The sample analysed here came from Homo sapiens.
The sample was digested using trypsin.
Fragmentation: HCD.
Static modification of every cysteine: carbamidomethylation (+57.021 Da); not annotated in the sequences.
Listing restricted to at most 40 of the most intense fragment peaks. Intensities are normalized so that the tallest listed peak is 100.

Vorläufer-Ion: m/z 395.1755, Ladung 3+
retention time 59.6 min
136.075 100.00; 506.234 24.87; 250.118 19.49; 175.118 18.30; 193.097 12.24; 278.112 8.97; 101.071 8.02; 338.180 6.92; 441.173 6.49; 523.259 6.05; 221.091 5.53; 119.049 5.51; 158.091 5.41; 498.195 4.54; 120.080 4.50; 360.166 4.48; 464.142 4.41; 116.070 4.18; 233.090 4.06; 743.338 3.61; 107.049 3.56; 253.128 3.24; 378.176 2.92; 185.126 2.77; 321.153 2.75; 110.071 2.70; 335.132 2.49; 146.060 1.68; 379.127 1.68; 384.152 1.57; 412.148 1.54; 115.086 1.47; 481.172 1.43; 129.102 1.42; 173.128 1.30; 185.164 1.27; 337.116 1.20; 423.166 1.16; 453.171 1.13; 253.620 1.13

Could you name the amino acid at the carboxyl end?
R, that is, arginine.

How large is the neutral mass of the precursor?
1182.505 Da, i.e. (m/z − 1.00728) × 3.

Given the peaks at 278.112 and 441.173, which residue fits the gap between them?
The match is tyrosine (Y): gap 163.061, residue mass 163.063.

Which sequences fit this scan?
* NYYGYQGYR (prob. 99%)

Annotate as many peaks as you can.
136.075 = immonium Y, 506.234 = y4-NH3, 250.118 = a2, 175.118 = y1, 193.097 = YG-CO internal, 278.112 = b2, 101.071 = immonium Q, 338.180 = y2, 441.173 = b3, 523.259 = y4, 221.091 = YG internal, 158.091 = y1-NH3, 498.195 = b4, 743.338 = y6, 378.176 = y3-NH3, 321.153 = y2-NH3, 384.152 = YYG internal, 481.172 = b4-NH3, 423.166 = b3-H2O, 253.620 = y4-NH3++

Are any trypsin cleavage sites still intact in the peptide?
No site was missed.

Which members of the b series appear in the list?
b2, b3 and b4.

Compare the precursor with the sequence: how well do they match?
The error is -4.0 ppm, given a calculated m/z of 395.1771.

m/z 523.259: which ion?
The ion y4 accounts for m/z 523.259: the last 4 residues (QGYR), charge 1+.